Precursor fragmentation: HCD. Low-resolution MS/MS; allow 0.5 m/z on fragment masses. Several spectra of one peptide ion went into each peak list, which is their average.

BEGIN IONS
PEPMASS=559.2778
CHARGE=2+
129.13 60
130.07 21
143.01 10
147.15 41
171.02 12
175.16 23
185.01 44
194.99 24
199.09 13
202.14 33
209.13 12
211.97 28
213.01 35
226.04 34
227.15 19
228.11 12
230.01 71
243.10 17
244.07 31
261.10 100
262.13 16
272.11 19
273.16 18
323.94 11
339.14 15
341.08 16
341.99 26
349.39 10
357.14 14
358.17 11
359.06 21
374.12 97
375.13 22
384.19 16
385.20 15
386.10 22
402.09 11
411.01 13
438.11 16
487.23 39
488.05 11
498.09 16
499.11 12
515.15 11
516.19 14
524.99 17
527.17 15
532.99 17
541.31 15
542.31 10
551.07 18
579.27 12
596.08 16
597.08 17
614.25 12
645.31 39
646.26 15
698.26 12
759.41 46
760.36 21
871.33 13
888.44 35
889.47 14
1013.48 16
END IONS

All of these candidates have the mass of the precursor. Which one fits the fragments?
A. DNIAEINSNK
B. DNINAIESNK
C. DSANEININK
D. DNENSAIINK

It's D: DNENSAIINK. A count of matched b and y ions gives 4 for A, 4 for B, 4 for C and 9 for D.

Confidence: firm
Peak annotations:
mz,ion
129.13,y1-H2O
147.15,y1
202.14,a2
211.97,b2-H2O
213.01,b2-NH3
230.01,b2
243.10,y2-H2O
244.07,y2-NH3
261.10,y2
341.08,b3-H2O
341.99,b3-NH3
357.14,y3-NH3
359.06,b3
374.12,y3
375.13,y3 isotope
487.23,y4
488.05,y4 isotope
541.31,y5-NH3
614.25,b6-NH3
645.31,y6
646.26,y6 isotope
759.41,y7
760.36,y7 isotope
888.44,y8
889.47,y8 isotope